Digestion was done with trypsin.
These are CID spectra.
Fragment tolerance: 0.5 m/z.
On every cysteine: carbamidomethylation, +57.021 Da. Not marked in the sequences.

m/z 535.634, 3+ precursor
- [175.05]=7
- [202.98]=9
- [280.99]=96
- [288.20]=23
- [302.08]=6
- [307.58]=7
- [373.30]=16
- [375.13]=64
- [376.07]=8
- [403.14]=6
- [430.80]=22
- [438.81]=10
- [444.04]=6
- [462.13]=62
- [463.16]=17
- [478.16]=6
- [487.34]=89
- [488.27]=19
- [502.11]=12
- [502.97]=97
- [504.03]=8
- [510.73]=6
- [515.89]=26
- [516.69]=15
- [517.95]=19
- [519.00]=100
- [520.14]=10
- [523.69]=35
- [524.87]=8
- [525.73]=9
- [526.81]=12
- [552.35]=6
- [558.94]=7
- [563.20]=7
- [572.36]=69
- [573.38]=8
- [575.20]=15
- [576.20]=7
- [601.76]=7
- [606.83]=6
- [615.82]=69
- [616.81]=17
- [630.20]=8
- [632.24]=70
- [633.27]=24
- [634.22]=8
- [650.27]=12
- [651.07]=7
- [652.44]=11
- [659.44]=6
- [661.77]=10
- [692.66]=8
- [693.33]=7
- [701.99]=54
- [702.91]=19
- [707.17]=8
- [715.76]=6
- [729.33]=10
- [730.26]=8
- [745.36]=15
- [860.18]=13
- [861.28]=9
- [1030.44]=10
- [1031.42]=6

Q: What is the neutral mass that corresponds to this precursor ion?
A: A neutral mass of 1603.880 Da follows from (m/z − 1.00728) × 3.

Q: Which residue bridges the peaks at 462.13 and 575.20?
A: With a residue mass of 113.08, leucine or isoleucine (L/I) matches the gap of 113.07.

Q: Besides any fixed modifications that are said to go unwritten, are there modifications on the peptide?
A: No reportable modification.

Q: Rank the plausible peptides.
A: AMVTVQVMLGLSSLR
Estimated confidence: 99%

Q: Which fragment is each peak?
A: 175.05 (y1), 375.13 (y3), 462.13 (y4), 575.20 (y5), 632.24 (y6), 745.36 (y7), 373.30 (y7(2+)), 438.81 (y8(2+)), 552.35 (y10(2+)), 601.76 (y11(2+)), 652.44 (y12(2+)), 701.99 (y13(2+)), 202.98 (b2), 302.08 (b3), 403.14 (b4), 502.11 (b5), 630.20 (b6), 729.33 (b7), 860.18 (b8), 430.80 (b8(2+)), 487.34 (b9(2+)), 1030.44 (b10), 515.89 (b10(2+)), 572.36 (b11(2+)), 615.82 (b12(2+)), 659.44 (b13(2+)), 715.76 (b14(2+)), 478.16 (b9-H2O(2+)), 563.20 (b11-H2O(2+)), 606.83 (b12-H2O(2+)), 650.27 (b13-H2O(2+)), 288.20 (y2 or y5(2+)), 376.07 (y3 iso1), 463.16 (y4 iso1), 576.20 (y5 iso1), 633.27 (y6 iso1), 861.28 (b8 iso1), 1031.42 (b10 iso1)

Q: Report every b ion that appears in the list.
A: b2, b3, b4, b5, b6, b7, b8, b9, b10, b11, b12, b13 and b14.

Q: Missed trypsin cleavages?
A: Missed sites: 0.

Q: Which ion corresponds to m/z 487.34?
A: At m/z 487.34: b9(2+), corresponding to the first 9 residues (AMVTVQVML), charge 2+.